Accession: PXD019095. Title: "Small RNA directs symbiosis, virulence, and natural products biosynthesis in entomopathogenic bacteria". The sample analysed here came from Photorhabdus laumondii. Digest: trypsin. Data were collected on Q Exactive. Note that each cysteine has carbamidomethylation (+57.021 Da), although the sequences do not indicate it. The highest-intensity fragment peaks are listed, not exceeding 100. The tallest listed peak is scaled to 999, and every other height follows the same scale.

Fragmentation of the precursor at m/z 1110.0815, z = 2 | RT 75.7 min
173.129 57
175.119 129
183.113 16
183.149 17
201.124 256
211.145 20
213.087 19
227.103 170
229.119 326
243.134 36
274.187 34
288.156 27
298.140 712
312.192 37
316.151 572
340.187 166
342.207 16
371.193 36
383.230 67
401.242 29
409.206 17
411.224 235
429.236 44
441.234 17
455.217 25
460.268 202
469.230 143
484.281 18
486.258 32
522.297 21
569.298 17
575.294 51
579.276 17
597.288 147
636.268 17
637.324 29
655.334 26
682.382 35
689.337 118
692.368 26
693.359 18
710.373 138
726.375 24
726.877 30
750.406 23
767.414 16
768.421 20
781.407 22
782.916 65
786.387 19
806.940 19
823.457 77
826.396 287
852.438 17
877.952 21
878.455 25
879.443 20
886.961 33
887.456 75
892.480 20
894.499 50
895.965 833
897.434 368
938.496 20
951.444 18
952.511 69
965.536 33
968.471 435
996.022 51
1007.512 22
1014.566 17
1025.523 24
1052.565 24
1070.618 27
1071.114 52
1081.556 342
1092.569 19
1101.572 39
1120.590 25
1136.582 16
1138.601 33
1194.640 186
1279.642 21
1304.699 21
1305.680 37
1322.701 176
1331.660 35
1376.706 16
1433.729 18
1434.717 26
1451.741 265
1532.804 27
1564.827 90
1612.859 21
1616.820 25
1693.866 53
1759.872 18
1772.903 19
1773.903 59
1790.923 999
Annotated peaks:
* 175.119 = y_1 +R
* 274.187 = y_2 +V
* 460.268 = y_3 +W
* 575.294 = y_4 +D
* 689.337 = y_5 +N
* 826.396 = y_6 +H
* 968.471 = y_8 +AA
* 1081.556 = y_9 +L
* 1194.640 = y_10 +L
* 1451.741 = y_12 +EQ
* 726.375 = y_12²⁺
* 1564.827 = y_13 +I
* 782.916 = y_13²⁺
* 1693.866 = y_14 +E
* 1790.923 = y_15 +P
* 895.965 = y_15²⁺
* 952.511 = y_16²⁺ +I
* 996.022 = y_17²⁺ +S
* 1052.565 = y_18²⁺ +I
* 229.119 = b_2 +DI
* 316.151 = b_3 +S
* 429.236 = b_4 +I
* 655.334 = b_6 +PE
* 768.421 = b_7 +I
* 1025.523 = b_9 +EQ
* 1138.601 = b_10 +L
* 951.444 = y_8-NH3
* 1433.729 = y_12-H2O
* 1434.717 = y_12-NH3
* 1772.903 = y_15-H2O
* 1773.903 = y_15-NH3
* 886.961 = y_15-H2O²⁺
* 887.456 = y_15-NH3²⁺
* 298.140 = b_3-H2O
* 411.224 = b_4-H2O
* 637.324 = b_6-H2O
* 750.406 = b_7-H2O
* 879.443 = b_8-H2O
* 1007.512 = b_9-H2O
* 1120.590 = b_10-H2O
* 201.124 = a_2
* 288.156 = a_3
* 401.242 = a_4
* 1101.572 = p-NH3²⁺
* 183.149 = int IP-CO
* 211.145 = int IP
* 227.103 = int PE
* 243.134 = int EI
* 340.187 = int IPE
* 371.193 = int IEQ
* 469.230 = int PEIE
* 484.281 = int IEQL
* 597.288 = int PEIEQ
* 710.373 = int PEIEQL
* 726.877 = y_12²⁺ M+1
Interpretation: DISIPEIEQLLAAHNDWVR - 99%
PTMs: none | Monoisotopic mass: 2218.1382 Da | Precursor error: +4.6 ppm | Bonds covered: 16 of 18 | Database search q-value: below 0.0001 | From protein: Aspartate-semialdehyde dehydrogenase (asd, A0A6L9JM87) | Position in protein: 286-304 | Neutral mass: 2218.148 Da | Residues whose order the peaks leave open: E8-Q9